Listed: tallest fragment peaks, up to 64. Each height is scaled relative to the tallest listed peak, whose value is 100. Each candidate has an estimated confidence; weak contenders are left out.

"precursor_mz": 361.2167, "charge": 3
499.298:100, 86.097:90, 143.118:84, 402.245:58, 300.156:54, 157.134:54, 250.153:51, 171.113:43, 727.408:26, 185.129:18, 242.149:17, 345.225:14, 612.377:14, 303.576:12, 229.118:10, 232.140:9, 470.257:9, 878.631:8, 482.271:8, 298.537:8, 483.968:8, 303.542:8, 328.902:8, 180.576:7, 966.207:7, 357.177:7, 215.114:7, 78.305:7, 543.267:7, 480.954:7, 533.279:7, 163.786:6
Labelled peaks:
y2 232.140
y3 345.225
y4 402.245
y5 499.298
y5(2+) 250.153
y6 612.377
y7 727.408
b2 171.113
b3 242.149
b5 470.257
y2-17 215.114
y5-17 482.271
a2 143.118
internal-AI-28 157.134
internal-AI 185.129
internal-ID 229.118
internal-AID 300.156
imm(L/I) 86.097
Rank 1: AVAIDLPGLGR
Certainty: 99%
Modifications: none
Elemental formula: C48H84N14O14
Share of listed intensity explained: 86%
Cleavages seen: 8 of 10
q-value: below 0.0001
Source protein: Putative protein-lysine deacylase ABHD14B (ABHD14B, A7YY28)
Organism: Bos taurus

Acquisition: Sample: Bos taurus. Sample details: strain: German Holstein; material: kidney cortex and medulla; medium: total mixed ration, 15% crude protein. Peptides were produced with trypsin as the protease. MS/MS acquired on Q Exactive HF.